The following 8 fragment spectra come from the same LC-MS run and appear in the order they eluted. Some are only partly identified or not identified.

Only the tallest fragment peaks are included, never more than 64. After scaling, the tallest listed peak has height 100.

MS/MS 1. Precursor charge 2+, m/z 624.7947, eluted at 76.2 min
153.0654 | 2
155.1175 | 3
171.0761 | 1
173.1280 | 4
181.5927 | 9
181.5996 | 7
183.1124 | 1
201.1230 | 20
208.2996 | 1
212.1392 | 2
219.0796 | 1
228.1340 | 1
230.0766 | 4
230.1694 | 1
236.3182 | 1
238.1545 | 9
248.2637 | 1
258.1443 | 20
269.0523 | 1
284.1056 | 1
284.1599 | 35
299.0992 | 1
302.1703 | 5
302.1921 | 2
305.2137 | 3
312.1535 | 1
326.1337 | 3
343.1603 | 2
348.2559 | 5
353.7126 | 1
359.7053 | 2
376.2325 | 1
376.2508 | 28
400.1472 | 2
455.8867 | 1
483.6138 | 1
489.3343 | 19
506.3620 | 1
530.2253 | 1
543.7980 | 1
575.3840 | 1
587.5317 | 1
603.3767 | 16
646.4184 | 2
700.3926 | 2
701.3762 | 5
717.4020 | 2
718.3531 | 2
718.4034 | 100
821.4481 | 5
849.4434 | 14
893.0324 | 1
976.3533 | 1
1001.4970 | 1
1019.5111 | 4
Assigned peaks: 299.10 y2 +S[Phospho]I | 400.15 y3 +T | 376.25 b1 +[TMTpro]-A | 489.33 b2 +L | 603.38 b3 +N | 718.40 b4 +D | 849.44 b5 +M | 201.12 y2-H3PO4 | 302.17 y3-H3PO4 | 700.39 b4-H2O | 701.38 b4-NH3 | 1019.51 b7-H3PO4 | 348.26 a1 | 575.38 a3 | 821.45 a5 | 228.13 int(LN) | 230.08 int(ND) | 269.05 int(TS[Phospho]) | 343.16 int(LND) | 305.21 tag ion
Ranked matches:
  [TMTpro]-ALNDMTS[Phospho]I (95%)
Monoisotopic mass: 1247.5793 Da; Specificity: one end was not made by the enzyme

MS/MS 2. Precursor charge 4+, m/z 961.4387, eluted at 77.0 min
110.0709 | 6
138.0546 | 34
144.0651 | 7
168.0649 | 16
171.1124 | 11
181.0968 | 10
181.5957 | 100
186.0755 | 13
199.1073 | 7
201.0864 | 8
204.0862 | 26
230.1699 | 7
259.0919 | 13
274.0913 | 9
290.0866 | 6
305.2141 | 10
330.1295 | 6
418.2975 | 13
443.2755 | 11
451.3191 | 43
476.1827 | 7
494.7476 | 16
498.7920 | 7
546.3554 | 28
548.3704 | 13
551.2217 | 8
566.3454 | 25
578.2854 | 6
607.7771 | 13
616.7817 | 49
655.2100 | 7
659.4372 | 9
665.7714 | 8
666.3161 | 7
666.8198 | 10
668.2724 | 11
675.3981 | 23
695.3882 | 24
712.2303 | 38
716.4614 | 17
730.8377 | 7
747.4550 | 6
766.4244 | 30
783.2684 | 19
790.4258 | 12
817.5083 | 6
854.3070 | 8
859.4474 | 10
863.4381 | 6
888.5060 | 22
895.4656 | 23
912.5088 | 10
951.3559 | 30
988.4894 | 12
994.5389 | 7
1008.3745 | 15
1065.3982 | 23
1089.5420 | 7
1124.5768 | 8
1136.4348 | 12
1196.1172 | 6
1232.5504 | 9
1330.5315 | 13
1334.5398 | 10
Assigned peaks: 655.21 y4 | 712.23 y5 +G | 783.27 y6 +A | 854.31 y7 +A | 951.36 y8 +P | 476.18 y8^2 | 1008.37 y9 +G | 1065.40 y10 +G | 1136.43 y11 +A | 1334.54 y13 +PT | 418.30 b1 +[TMTpro]-L | 546.36 b2 +Q | 659.44 b3 +L | 716.46 b4 +G | 817.51 b5 +T | 110.07 immonium H | 305.21 tag ion
Ranked matches:
  [TMTpro]-LQLGTS[Phospho]QEGQGQTGSHGELLTPTAGGPAAGC[Carbamidomethyl]C[Carbamidomethyl]C[Carbamidomethyl]R isolated at M+2 (40%)
  [TMTpro]-LQLGTSQEGQGQTGSHGELLT[Phospho]PTAGGPAAGC[Carbamidomethyl]C[Carbamidomethyl]C[Carbamidomethyl]R isolated at M+2 (25%)
  [TMTpro]-LQLGTSQEGQGQTGS[Phospho]HGELLTPTAGGPAAGC[Carbamidomethyl]C[Carbamidomethyl]C[Carbamidomethyl]R isolated at M+2 (10%)
The fragments leave the site open.

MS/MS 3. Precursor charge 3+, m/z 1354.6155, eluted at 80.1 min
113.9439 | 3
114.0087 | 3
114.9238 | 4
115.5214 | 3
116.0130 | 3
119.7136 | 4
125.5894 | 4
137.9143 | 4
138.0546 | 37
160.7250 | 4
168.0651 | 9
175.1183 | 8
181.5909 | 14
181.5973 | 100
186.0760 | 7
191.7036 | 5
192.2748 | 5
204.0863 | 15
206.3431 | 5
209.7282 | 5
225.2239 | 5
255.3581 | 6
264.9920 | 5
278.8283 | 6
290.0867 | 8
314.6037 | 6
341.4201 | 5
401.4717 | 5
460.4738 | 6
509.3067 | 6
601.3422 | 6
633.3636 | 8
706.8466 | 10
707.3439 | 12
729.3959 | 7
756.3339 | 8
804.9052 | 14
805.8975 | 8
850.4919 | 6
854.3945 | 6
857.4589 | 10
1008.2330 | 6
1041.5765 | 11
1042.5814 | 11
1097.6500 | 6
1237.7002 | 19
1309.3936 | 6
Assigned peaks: 175.12 y1 +R | 601.34 y5 | 729.40 y6 +Q | 857.46 y7 +Q | 1041.58 y9 +AL | 1237.70 y11 +PV | 633.36 b3 +[TMTpro]-RGN[Deamidated] | 756.33 b12-NH3^2 | 1042.58 y9+i
Ranked matches:
  [TMTpro]-RGN[Deamidated]NS[Phospho]AVGSNADLT[Phospho]IEEDEEEEPVALQQAQQVR (15%)
  [TMTpro]-RGNNS[Phospho]AVGSNADLT[Phospho]IEEDEEEEPVALQQAQQVR isolated at M+1 (15%)
  [TMTpro]-RGNNS[Phospho]AVGS[Phospho]NADLTIEEDEEEEPVALQQAQQVR isolated at M+1 (15%)
  [TMTpro]-RGNNSAVGS[Phospho]NADLT[Phospho]IEEDEEEEPVALQQAQQVR isolated at M+1 (10%)

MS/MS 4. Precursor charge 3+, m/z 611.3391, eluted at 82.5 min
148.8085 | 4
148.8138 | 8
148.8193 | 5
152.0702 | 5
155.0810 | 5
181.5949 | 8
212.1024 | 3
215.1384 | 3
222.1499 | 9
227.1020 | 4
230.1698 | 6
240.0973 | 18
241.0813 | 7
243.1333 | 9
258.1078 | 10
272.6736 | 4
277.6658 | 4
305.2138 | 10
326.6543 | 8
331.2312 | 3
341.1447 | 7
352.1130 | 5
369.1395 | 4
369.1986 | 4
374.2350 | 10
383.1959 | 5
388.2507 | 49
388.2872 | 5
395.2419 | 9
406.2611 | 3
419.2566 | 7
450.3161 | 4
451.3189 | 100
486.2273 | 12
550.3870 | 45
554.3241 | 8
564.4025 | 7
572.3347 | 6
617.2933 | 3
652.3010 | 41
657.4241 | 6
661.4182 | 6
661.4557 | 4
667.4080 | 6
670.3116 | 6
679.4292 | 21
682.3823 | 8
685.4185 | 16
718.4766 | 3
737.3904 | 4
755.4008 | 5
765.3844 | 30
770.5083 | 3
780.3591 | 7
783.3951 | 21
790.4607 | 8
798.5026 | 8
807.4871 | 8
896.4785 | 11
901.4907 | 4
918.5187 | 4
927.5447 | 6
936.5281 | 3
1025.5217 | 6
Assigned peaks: 451.32 y1 +K[TMTpro] | 550.39 y2 +V | 679.43 y3 +E | 807.49 y4 +Q | 936.53 y5 +E | 486.23 b1 +[TMTpro]-T[Phospho] | 670.31 b3 +PS | 783.40 b4 +L | 896.48 b5 +L | 1025.52 b6 +E | 661.42 y3-H2O | 790.46 y4-NH3 | 395.24 y4-H2O^2 | 918.52 y5-H2O | 572.33 b3-H3PO4 | 652.30 b3-H2O | 685.42 b4-H3PO4 | 765.38 b4-H2O | 798.50 b5-H3PO4 | 927.54 b6-H3PO4 | 755.40 a4 | 215.14 int(LE-CO) | 240.10 int(EQ-H2O) | 243.13 int(LE) | 258.11 int(EQ) | 305.21 tag ion
Ranked matches:
  [TMTpro]-T[Phospho]PSLLEQEVK[TMTpro] (99%)
Monoisotopic mass: 1830.9989 Da; Protein match: Solute carrier family 2, facilitated glucose transporter member 4 (Slc2a4, P14142)

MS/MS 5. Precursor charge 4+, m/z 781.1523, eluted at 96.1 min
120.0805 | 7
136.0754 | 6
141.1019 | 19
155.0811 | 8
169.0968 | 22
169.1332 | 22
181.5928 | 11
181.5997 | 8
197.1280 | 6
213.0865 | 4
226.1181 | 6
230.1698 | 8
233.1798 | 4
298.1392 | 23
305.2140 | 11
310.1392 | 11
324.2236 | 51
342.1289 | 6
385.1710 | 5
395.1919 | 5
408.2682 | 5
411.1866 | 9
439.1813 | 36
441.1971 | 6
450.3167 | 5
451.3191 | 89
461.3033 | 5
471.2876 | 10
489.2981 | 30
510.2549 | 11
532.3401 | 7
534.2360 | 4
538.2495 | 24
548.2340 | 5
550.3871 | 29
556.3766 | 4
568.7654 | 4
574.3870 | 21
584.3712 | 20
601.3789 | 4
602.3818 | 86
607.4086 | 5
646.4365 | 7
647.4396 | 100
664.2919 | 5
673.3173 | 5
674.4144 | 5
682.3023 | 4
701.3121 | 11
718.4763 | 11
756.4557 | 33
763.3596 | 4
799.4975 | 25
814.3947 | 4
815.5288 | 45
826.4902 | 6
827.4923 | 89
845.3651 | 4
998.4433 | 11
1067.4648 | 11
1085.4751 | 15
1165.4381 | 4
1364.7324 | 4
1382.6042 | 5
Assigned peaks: 451.32 y1 +K[TMTpro] | 550.39 y2 +V | 647.44 y3 +P | 324.22 y3^2 | 718.48 y4 +A | 815.53 y5 +P | 408.27 y5^2 | 489.30 b2 +[TMTpro]-PS | 602.38 b3 +L | 756.46 b5 +PG | 827.49 b6 +A | 1364.73 b11 | 471.29 b2-H2O | 584.37 b3-H2O | 461.30 a2 | 574.39 a3 | 799.50 a6 | 141.10 int(AP-CO) | 155.08 int(PG) | 169.10 int(AP) | 169.13 int(PV-CO) | 197.13 int(PV) | 213.09 int(PD) | 226.12 int(PGA) | 298.14 int(PAE) | 310.14 int(PPD) | 342.13 int(PDE) | 395.19 int(PAEP) | 439.18 int(PPDE) | 441.20 int(PDEV) | 538.25 int(PPDEV) | 701.31 int(PPDEVY) | 136.08 immonium Y | 305.21 tag ion
Ranked matches:
  [TMTpro]-PSLPGAPPDEVYLSDS[Phospho]PAEPAPVK[TMTpro] (65%)
  [TMTpro]-PSLPGAPPDEVYLS[Phospho]DSPAEPAPVK[TMTpro] (15%)
  [TMTpro]-PSLPGAPPDEVY[Phospho]LSDSPAEPAPVK[TMTpro] (5%)
The fragments leave the site open.
Protein match: Synaptopodin 2-like protein (Synpo2l, Q8BWB1)

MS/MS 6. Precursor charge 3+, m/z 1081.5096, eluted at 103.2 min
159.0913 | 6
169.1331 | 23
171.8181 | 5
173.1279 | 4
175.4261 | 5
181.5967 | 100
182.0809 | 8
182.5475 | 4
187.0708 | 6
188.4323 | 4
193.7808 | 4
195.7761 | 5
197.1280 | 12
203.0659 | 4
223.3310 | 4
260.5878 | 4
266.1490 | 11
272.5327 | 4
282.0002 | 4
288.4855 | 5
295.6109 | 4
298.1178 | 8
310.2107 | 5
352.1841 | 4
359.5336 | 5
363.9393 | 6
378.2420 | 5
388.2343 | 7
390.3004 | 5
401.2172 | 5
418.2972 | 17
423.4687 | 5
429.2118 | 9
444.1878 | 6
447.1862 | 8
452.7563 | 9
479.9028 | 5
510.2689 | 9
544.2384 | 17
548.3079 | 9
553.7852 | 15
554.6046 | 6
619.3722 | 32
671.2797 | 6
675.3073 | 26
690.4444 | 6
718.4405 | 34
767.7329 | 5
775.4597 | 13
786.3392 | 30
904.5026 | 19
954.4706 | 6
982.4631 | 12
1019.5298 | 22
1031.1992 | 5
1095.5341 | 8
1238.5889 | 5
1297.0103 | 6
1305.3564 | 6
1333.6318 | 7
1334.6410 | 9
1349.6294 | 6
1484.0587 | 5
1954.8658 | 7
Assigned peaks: 182.08 y1 +Y | 352.18 y3 +LG | 548.31 y5 +PV | 1333.63 y13 | 418.30 b1 +[TMTpro]-I | 619.37 b3 +SN | 718.44 b4 +V | 775.46 b5 +G | 904.50 b6 +E | 1019.53 b7 +D | 1349.63 b10-H2O | 390.30 a1 | 690.44 a4 | 266.15 int(PPA) | 310.21 int(PVL) | 429.21 int(PPAY) | 444.19 int(QWE) | 447.19 int(PAYD) | 544.24 int(PPAYD) | 159.09 immonium W | 1334.64 y13+i
Ranked matches:
  [TMTpro]-ISNVGEDSC[Carbamidomethyl]TVQWEPPAYDGGQPVLGY (90%)
Monoisotopic mass: 3241.5198 Da; Protein match: Myosin-binding protein C, cardiac-type (Mybpc3, O70468); Specificity: one end was not made by the enzyme

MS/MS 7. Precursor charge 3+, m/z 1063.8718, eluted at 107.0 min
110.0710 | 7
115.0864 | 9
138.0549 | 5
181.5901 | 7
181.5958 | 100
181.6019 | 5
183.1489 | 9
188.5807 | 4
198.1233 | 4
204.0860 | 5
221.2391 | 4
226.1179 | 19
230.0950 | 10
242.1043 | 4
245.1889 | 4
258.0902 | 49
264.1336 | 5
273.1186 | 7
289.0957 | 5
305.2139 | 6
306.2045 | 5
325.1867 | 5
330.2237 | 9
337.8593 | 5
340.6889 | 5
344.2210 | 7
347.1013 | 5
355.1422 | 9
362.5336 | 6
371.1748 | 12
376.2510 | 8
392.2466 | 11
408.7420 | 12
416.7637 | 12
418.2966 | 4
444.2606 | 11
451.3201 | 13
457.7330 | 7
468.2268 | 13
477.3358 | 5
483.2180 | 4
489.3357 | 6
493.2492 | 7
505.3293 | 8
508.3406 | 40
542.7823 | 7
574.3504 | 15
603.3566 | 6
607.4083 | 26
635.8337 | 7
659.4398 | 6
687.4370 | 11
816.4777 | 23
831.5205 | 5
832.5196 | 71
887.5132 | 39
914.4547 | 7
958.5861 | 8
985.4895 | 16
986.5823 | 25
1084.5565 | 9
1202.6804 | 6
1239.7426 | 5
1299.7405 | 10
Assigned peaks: 451.32 y1 +K[TMTpro] | 508.34 y2 +G | 607.41 y3 +V | 832.52 y5 +PQ | 416.76 y5^2 | 1202.68 y8 +C[Carbamidomethyl]PI | 1299.74 y9 +P | 392.25 b1 +[TMTpro]-S | 505.33 b2 +I | 914.45 b5 +S[Phospho]LE | 985.49 b6 +A | 1084.56 b7 +V | 574.35 b3-H3PO4 | 687.44 b4-H3PO4 | 816.48 b5-H3PO4 | 887.51 b6-H3PO4 | 986.58 b7-H3PO4 | 477.34 a2 | 198.12 int(PQ-CO) | 226.12 int(PQ) | 230.10 int(PC[Carbamidomethyl]-CO) | 258.09 int(PC[Carbamidomethyl]) | 273.12 int(GSAG) | 289.10 int(AGC[Carbamidomethyl]) | 325.19 int(PQV) | 347.10 int(GC[Carbamidomethyl]E) | 355.14 int(PC[Carbamidomethyl]P) | 371.17 int(LPC[Carbamidomethyl]) | 468.23 int(LPC[Carbamidomethyl]P) | 305.21 tag ion
Ranked matches:
  [TMTpro]-SIS[Phospho]LEAVGSAGC[Carbamidomethyl]EMLPC[Carbamidomethyl]PIPQVGK[TMTpro] isolated at M+1 (98%)
Monoisotopic mass: 3187.5978 Da; Protein match: Microtubule-associated protein (Map4, A0A0G2JFH2)

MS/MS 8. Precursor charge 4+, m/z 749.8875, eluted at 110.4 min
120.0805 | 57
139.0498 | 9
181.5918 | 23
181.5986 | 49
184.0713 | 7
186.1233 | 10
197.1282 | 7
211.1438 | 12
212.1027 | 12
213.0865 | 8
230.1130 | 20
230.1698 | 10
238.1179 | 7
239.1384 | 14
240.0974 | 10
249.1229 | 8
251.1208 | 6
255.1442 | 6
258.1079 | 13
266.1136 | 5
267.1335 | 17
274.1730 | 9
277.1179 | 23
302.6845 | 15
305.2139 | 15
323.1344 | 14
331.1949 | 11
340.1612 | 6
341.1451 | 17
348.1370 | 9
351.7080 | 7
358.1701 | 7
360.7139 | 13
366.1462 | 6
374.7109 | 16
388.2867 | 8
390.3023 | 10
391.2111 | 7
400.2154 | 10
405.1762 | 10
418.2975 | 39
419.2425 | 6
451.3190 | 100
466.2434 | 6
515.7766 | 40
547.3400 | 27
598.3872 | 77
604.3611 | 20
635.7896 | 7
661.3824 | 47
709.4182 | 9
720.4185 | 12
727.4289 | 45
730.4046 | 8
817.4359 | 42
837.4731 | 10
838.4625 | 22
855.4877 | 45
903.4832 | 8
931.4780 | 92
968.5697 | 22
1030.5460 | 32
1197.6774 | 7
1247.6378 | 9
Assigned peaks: 451.32 y1 +K[TMTpro] | 598.39 y2 +F | 727.43 y3 +E | 855.49 y4 +Q | 968.57 y5 +I | 1197.68 y7 +TQ | 418.30 b1 +[TMTpro]-I | 547.34 b2 +E | 604.36 b3 +G | 661.38 b4 +G | 817.44 b6 +SS[Dehydrated] | 931.48 b7 +N | 1030.55 b8 +V | 709.42 y3-H2O | 837.47 y4-H2O | 838.46 y4-NH3 | 419.24 y4-H2O^2 | 730.40 b5-H2O | 390.30 a1 | 903.48 a7 | 184.07 int(S[Dehydrated]N) | 212.10 int(QT-H2O) | 230.11 int(QT) | 240.10 int(EQ-H2O) | 249.12 int(FE-CO) | 258.11 int(EQ) | 277.12 int(FE) | 340.16 int(QTQ-H2O) | 348.14 int(FSM-H2O) | 358.17 int(QTQ) | 366.15 int(FSM) | 405.18 int(FEQ) | 120.08 immonium F | 305.21 tag ion
Ranked matches:
  [TMTpro]-IEGGSS[Dehydrated]NVFSMFEQTQIQEFK[TMTpro] (75%)
  [TMTpro]-IEGGS[Dehydrated]SNVFSMFEQTQIQEFK[TMTpro] (10%)
The fragments leave the site open.

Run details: Species sampled: Mus musculus. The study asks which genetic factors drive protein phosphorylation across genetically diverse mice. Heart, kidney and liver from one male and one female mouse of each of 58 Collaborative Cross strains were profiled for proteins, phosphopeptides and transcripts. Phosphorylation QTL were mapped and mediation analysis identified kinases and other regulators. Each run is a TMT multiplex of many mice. Experimental condition: strain: Collaborative Cross strains (mixed in multiplex); material: heart; treatment: fasted 6 hours; extract: Fe-NTA phosphopeptide enrichment; multiplexed samples: male and female mice of 58 Collaborative Cross strains plus pooled reference. Digestion: trypsin. MS2 fragmentation method: HCD.